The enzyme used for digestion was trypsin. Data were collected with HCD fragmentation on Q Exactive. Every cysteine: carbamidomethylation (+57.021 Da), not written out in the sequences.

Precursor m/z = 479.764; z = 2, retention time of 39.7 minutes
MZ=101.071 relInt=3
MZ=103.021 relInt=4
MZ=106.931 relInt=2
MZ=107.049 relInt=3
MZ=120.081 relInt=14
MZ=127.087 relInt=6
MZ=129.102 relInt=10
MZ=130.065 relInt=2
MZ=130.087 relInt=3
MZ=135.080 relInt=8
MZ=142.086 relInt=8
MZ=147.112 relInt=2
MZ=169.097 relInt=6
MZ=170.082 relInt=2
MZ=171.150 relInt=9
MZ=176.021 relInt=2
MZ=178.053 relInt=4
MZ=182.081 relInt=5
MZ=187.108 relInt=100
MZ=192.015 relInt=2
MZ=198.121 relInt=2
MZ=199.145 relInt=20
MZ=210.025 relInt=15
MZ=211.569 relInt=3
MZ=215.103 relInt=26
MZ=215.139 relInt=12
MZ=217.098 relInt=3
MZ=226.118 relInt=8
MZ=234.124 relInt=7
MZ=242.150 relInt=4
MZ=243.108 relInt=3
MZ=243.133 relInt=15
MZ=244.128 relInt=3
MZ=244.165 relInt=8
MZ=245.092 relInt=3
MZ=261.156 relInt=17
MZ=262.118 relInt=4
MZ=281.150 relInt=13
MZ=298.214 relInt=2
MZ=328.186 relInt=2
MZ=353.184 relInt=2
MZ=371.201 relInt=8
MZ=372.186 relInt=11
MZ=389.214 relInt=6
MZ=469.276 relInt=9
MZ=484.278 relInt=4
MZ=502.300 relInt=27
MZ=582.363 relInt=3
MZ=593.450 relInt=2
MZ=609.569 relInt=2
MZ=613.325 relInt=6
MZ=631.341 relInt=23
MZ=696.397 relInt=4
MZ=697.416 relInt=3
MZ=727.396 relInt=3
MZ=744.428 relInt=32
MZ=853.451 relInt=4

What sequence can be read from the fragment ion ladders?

Precursor at m/z 479.764 and 2+, hence neutral mass 957.513 Da.

y ions in order from the C-terminus, measured from water plus a proton (19.018):
y1 147.112: +128.094 = K
y2 261.156: +114.044 = N
y3 389.214: +128.058 = Q
y4 502.300: +113.086 = L/I
y5 631.341: +129.041 = E
y6 744.428: +113.087 = L/I
How far from the last y ion to MH+? 214.09 = a gap that could be D + V

Beginning at a proton (1.007), read the b ions from the N-terminus:
b2 215.103: +214.096 = a gap that could be D + V
b3 328.186: +113.083 = L/I

Combined: <gap 214.096>LELQNK. These steps give only the mass of each gap. I and L are not distinguished.

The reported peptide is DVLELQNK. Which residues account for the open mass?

214.096 Da is DV, whose residues add up to 214.095.
The peptide's calculated mass is 957.513 Da.

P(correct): 99%
Fragment matches:
a2 187.108
y6 744.428
y4 502.300
b2 215.103
y5 631.341
y2 261.156
int(LE) 243.133
int(LE-28) 215.139
y3-17 372.186
y1-18 129.102
y3-18 371.201
y3 389.214
y5-18 613.325
int(LQ) 242.150
int(LELQ) 484.278
imm Q 101.071
y6-17 727.396
int(QN) 243.108
y2-17 244.128
y1-17 130.087
b3 328.186
y1 147.112